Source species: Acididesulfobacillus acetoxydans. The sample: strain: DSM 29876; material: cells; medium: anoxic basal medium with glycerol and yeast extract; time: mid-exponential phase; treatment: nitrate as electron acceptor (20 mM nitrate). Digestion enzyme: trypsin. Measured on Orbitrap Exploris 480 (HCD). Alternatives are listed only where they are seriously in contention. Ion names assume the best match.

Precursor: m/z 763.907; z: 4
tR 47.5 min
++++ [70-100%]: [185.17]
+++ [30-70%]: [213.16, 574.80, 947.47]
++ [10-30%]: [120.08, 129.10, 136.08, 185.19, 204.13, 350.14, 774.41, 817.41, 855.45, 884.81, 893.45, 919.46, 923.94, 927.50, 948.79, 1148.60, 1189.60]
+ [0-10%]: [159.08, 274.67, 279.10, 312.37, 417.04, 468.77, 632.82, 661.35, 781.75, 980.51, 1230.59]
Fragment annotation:
y2 +GK	204.13
y6	661.35
y8^2 +FK	468.77
y10 +PD	1148.60
y10^2	574.80
y15^2	817.41
y22^2	1189.60
y26^3	947.47
b2 +VI	213.16
b8	919.46
y1-H2O	129.10
a2	185.17
int(YD)	279.10
int(YDA)	350.14
imm F	120.08
imm Y	136.08
Likeliest peptide: VIYDAIEDVKAAMSGLLDPDFKETVQGK
Match confidence: 0.90
Elemental formula: C136H218N32O45S; Cleavages seen: 8 of 27; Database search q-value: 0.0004